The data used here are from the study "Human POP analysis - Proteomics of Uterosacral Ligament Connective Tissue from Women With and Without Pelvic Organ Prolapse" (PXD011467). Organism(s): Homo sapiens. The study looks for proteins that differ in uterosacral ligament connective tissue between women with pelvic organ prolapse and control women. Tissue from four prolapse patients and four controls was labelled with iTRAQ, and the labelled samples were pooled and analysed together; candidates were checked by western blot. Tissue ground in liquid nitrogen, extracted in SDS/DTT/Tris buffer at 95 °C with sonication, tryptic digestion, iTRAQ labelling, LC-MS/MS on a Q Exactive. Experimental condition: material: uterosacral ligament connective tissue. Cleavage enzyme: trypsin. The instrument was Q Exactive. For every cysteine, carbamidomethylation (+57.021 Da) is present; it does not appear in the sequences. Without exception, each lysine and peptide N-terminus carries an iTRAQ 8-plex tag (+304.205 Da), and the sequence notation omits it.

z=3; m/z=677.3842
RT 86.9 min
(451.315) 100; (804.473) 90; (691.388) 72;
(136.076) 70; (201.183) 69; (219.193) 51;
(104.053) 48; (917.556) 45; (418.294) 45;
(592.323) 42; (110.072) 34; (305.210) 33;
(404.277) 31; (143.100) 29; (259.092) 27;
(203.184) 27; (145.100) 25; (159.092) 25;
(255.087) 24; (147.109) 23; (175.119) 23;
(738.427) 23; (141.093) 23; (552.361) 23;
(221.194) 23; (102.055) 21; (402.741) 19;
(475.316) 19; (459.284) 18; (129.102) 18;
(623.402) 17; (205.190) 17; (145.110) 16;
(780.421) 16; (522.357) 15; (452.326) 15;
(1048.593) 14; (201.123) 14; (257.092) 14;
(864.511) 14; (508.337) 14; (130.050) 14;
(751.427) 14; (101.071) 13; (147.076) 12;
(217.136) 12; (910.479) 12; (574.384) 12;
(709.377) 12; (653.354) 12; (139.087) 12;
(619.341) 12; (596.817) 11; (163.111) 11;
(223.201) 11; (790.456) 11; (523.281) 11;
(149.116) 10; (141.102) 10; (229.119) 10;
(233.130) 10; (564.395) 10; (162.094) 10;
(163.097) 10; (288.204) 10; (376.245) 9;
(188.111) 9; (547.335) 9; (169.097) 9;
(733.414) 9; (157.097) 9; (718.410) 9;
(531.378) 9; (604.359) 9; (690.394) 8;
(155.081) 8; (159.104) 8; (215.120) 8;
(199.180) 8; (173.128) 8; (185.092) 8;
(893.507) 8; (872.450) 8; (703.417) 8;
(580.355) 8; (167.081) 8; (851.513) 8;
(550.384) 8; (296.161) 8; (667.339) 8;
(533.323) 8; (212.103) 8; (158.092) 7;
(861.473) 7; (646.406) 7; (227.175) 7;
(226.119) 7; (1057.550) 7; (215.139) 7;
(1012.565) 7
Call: TADVIIMMLDATK, confident, 99%
Molecular formula: C75[13C]14H156N20[15N]2O26S2
Monoisotopic mass: 2029.1413 Da
Explained intensity: 29%
Cleavages seen: 10 of 12
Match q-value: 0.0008
Source protein: Developmentally-regulated GTP-binding protein 2 (DRG2, P55039)
Residues the ladder does not order: T1-D3
Matched peaks: 451.315 y1 | 552.361 y2 | 623.402 y3 | 738.427 y4 | 851.513 y5 | 592.323 b3 | 691.388 b4 | 804.473 b5 | 917.556 b6 | 1048.593 b7 | 459.284 b2-H2O | 104.053 immonium M | 305.210 intact tag